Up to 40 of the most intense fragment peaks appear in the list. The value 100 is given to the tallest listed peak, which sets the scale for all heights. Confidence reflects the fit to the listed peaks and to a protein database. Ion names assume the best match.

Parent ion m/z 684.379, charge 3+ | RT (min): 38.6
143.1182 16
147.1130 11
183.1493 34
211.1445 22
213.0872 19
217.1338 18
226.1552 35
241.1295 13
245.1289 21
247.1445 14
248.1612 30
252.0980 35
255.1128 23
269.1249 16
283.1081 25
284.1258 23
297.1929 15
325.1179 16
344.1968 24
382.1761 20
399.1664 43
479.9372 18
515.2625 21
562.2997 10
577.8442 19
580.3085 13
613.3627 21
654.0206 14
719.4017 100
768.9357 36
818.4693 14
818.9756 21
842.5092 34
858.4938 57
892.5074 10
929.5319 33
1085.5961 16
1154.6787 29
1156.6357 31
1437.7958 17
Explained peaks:
ion	m/z
y1 +K	147.1130
y2 +T	248.1612
y8	858.4938
y9 +A	929.5319
y11 +PK	1154.6787
y11++	577.8442
y12++ +A	613.3627
y14 +PD	1437.7958
y14++	719.4017
y15++ +V	768.9357
y16++ +V	818.4693
b2 +[Carbamidomethyl]-NP	269.1249
b4 +FV	515.2625
b2-NH3	252.0980
b3-NH3	399.1664
a2	241.1295
int. PD	213.0872
int. PF-CO	217.1338
int. PK	226.1552
int. PF	245.1289
int. FV	247.1445
int. PDA	284.1258
int. APK	297.1929
int. PFV	344.1968
int. PDAPKA	580.3085
y16++ isotope	818.9756
First choice: [Carbamidomethyl]-NPFVVPDAPKAPEITAVTK
ID confidence: 0.40

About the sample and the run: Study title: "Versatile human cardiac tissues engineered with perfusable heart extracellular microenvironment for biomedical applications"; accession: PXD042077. Sample origin: Sus scrofa domesticus. Experimental condition: material: decellularized heart extracellular matrix hydrogel. Cleavage enzyme: trypsin. Acquisition: HCD on Q Exactive HF.